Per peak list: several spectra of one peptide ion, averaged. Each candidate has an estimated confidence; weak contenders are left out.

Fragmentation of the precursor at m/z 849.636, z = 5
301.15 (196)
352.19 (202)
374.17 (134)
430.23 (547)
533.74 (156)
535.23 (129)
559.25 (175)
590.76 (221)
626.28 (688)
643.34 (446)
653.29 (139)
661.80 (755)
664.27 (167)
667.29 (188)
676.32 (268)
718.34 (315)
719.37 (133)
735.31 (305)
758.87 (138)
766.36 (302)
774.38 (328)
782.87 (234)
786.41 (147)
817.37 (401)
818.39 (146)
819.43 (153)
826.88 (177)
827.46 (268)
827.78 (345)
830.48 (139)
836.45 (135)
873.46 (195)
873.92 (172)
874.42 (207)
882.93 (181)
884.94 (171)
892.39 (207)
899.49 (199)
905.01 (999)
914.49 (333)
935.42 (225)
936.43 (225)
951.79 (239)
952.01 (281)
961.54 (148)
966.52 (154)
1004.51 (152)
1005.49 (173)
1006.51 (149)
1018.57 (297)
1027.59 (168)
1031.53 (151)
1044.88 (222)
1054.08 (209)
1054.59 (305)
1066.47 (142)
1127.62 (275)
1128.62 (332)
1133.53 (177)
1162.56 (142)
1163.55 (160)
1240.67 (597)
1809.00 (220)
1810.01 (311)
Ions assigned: 374.17 [internal-PEF]; 430.23 [y4]; 533.74 [b9++]; 559.25 [internal-PEFAN]; 590.76 [b10++]; 626.28 [b11++]; 653.29 [b12-NH3++]; 661.80 [b12++]; 667.29 [b5]; 718.34 [b13++]; 766.36 [b6]; 782.87 [b14++]; 786.41 [y7]; 817.37 [b15-H2O++]; 827.46 [y22+++]; 827.78 [y22+++ isotope]; 873.92 [b16-H2O++]; 874.42 [b16-NH3++]; 882.93 [b16++]; 899.49 [y8]; 905.01 [y16++]; 961.54 [y17++]; 1018.57 [y18++]; 1027.59 [y9]; 1054.08 [y19++]; 1054.59 [y19++ isotope]; 1066.47 [b9]; 1127.62 [y20++]; 1128.62 [y10]; 1240.67 [y22++]; 1809.00 [y16]; 1810.01 [y16 isotope]
Peptide: HHQTYVN[Deamidated]NANAALESLPEFANLPVEELITKLDQLPADK (50%); or HHQTYVNN[Deamidated]ANAALESLPEFANLPVEELITKLDQLPADK (45%)
Too few site-determining ions to place the modification firmly.

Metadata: Organism(s): Escherichia coli. The spectra were recorded with HCD fragmentation.